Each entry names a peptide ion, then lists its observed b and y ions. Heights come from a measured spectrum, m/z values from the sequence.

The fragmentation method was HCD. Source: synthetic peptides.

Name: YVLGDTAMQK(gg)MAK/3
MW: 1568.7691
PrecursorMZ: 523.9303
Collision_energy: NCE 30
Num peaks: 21
147.113 46 y1
218.150 34 y2
263.139 90 b2
349.190 36 y3
376.223 5 b3
425.717 17 y6²⁺
461.236 9 y7²⁺
511.760 15 y8²⁺
548.271 6 b5
569.273 18 y9²⁺
591.328 66 y4
597.784 44 y10²⁺
649.319 11 b6
654.326 74 y11²⁺
703.860 8 y12²⁺
719.387 80 y5
850.427 100 y6
921.464 58 y7
1022.512 20 y8
1137.539 13 y9
1194.561 28 y10

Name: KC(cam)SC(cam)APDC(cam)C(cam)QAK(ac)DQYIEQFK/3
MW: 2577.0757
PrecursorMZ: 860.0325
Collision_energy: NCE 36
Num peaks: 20
147.113 34 y1
289.133 14 b2
294.181 71 y2
376.165 4 b3
422.240 28 y3
536.196 19 b4
551.282 77 y4
570.190 4 b9²⁺
607.233 100 b5
664.366 43 y5
819.312 56 b7
827.430 45 y6
955.488 17 y7
979.343 21 b8
1070.515 54 y8
1139.374 6 b9
1240.621 18 y9
1267.432 5 b10
1311.658 16 y10
1338.469 18 b11

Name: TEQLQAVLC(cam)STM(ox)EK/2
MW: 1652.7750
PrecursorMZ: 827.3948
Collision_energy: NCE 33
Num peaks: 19
147.113 9 y1
231.098 51 b2
276.155 7 y2
359.156 100 b3
423.191 15 y3
472.240 27 b4
524.238 17 y4
600.299 7 b5
611.271 31 y5
671.336 21 b6
770.404 14 b7
771.301 52 y6
883.488 2 b8
884.385 74 y7
983.454 43 y8
1054.491 66 y9
1182.549 38 y10
1295.633 21 y11
1423.692 2 y12

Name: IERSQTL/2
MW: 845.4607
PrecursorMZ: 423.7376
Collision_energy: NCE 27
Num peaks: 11
132.102 55 y1
233.150 46 y2
243.134 14 b2
307.666 17 b5²⁺
358.190 18 b6²⁺
399.235 11 b3
486.267 8 b4
604.341 44 y5
614.326 100 b5
715.373 93 b6
733.384 98 y6

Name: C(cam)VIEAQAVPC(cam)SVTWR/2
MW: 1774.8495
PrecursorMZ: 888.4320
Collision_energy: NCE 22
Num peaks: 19
175.119 3 y1
260.106 6 b2
373.190 5 b3
462.246 4 y3
502.233 7 b4
561.314 1 y4
573.270 8 b5
701.329 8 b6
758.882 3 y13²⁺
772.366 17 b7
871.434 42 b8
905.430 100 y7
1004.498 17 y8
1075.535 13 y9
1203.594 12 y10
1274.631 7 y11
1314.618 2 b12
1403.674 6 y12
1516.758 3 y13

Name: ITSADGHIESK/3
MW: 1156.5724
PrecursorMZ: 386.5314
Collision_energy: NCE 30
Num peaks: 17
147.113 28 y1
215.139 33 b2
234.145 100 y2
307.169 11 y5²⁺
335.680 27 y6²⁺
363.187 30 y3
393.193 44 y7²⁺
428.712 44 y8²⁺
472.228 72 y9²⁺
476.271 45 y4
522.751 20 y10²⁺
613.330 22 y5
670.352 64 y6
682.315 12 b7
785.379 89 y7
856.416 64 y8
943.448 21 y9

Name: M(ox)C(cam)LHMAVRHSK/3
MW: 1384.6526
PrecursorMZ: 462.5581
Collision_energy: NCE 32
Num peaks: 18
147.113 24 y1
234.145 16 y2
308.073 20 b2
345.132 5 b5²⁺
349.209 6 y6²⁺
371.204 9 y3
414.729 25 y7²⁺
421.157 11 b3
483.259 100 y8²⁺
508.235 6 b8²⁺
527.305 15 y4
539.801 58 y9²⁺
558.216 12 b4
619.816 39 y10²⁺
626.373 15 y5
697.410 52 y6
828.451 53 y7
965.510 9 y8

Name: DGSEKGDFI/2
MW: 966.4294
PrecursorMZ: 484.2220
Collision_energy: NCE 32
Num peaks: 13
132.102 100 y1
173.056 32 b2
260.088 12 b3
279.170 15 y2
389.130 5 b4
517.225 16 b5
574.247 22 b6
579.314 17 y5
689.274 87 b7
708.356 10 y6
795.388 18 y7
836.342 45 b8
852.410 4 y8

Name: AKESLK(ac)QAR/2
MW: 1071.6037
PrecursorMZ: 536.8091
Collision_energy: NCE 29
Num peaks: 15
175.119 5 y1
200.139 30 b2
246.156 4 y2
329.182 14 b3
374.215 8 y3
416.214 2 b4
501.291 30 y8²⁺
529.298 5 b5
544.320 19 y4
657.404 11 y5
699.404 5 b6
744.436 50 y6
827.462 1 b7
873.479 100 y7
898.499 1 b8

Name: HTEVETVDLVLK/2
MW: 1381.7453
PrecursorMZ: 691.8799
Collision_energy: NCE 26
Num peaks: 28
147.113 27 y1
239.114 100 b2
260.197 52 y2
359.265 12 y3
368.156 21 b3
398.695 4 b7²⁺
456.209 9 b8²⁺
467.225 20 b4
472.349 34 y4
508.305 2 y9²⁺
512.751 23 b9²⁺
562.285 20 b10²⁺
587.376 9 y5
596.267 13 b5
618.827 2 b11²⁺
623.350 6 y11²⁺
686.445 7 y6
697.315 6 b6
787.492 19 y7
796.384 9 b7
911.411 43 b8
916.535 34 y8
1015.603 32 y9
1024.495 35 b9
1123.563 49 b10
1144.646 97 y10
1236.647 18 b11
1245.694 66 y11